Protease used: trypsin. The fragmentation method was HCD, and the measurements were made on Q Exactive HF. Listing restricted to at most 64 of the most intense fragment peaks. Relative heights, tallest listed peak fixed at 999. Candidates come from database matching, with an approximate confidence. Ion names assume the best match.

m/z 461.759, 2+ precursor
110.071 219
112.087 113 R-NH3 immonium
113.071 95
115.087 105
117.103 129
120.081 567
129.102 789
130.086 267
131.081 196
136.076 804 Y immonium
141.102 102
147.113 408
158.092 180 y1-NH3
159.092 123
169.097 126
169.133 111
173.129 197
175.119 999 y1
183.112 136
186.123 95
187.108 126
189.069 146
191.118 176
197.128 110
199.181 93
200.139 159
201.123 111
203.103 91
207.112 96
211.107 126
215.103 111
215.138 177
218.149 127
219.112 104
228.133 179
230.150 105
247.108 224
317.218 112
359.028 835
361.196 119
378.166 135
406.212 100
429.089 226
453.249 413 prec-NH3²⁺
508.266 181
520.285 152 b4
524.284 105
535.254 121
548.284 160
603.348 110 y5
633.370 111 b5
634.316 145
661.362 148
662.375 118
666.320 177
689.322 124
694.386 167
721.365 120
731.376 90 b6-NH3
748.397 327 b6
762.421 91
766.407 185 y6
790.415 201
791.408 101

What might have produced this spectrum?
{"RYSLLDR": "98%"}

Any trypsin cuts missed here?
1 (after R1).

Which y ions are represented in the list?
y1, y5 and y6.